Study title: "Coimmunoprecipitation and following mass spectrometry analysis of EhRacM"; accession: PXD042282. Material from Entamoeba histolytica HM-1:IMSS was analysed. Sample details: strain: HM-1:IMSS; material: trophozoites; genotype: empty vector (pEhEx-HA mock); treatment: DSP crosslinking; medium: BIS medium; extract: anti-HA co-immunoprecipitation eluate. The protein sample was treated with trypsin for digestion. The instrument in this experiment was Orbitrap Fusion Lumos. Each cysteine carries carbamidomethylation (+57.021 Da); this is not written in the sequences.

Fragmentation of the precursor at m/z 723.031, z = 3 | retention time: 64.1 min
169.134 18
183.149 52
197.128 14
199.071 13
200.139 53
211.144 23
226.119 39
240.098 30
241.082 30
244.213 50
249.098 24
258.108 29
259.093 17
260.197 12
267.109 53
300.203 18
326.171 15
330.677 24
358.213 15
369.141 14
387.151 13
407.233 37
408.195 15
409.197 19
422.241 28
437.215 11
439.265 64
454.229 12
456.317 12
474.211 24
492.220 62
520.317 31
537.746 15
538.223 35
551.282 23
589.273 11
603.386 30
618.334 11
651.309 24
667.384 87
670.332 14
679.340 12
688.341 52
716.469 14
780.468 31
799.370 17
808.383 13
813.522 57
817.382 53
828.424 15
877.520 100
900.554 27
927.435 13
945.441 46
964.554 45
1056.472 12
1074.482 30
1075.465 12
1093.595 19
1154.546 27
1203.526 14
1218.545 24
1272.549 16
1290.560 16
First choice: EHPQPVEQEESPIFIM[+15.9949]IK
Probability correct: 99%
Modifications: oxidation on M16
Elemental formula: C97H151N23O31S
Monoisotopic mass: 2166.0667 Da
Matched intensity: 82%
Bond coverage: 14 of 17
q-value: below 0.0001
Neutral mass: 2166.071 Da
Explained peaks: internal PV-CO (169.134), internal PI-CO (183.149), internal PV (197.128), internal PI (211.144), internal PQ (226.119), internal EQ-H2O (240.098), internal EE-H2O (241.082), b2-H2O (249.098), internal EQ (258.108), internal EE (259.093), y2 (260.197), b2 (267.109), internal PVE (326.171), internal PIF (358.213), internal EQE-H2O (369.141), internal EQE (387.151), y3 (407.233), internal FIM[+15.9949] (408.195), b7²⁺ (409.197), internal PQPV (422.241), y7²⁺ (439.265), internal QPVE (454.229), y4-CH4SO (456.317), b4-H2O (474.211), b4 (492.220), y4 (520.317), b9²⁺ (537.746), internal PQPVE (551.282), b5 (589.273), y5-CH4SO (603.386), internal PIFIM[+15.9949] (618.334), y5 (667.384), b6-H2O (670.332), internal PQPVEQ (679.340), b6 (688.341), y6-CH4SO (716.469), y6 (780.468), b7-H2O (799.370), y7-CH4SO (813.522), b7 (817.382), y7 (877.520), y8-CH4SO (900.554), b8-H2O (927.435), b8 (945.441), y8 (964.554), b9-H2O (1056.472), b9 (1074.482), y9 (1093.595), b10 (1203.526), b11-H2O (1272.549), b11 (1290.560)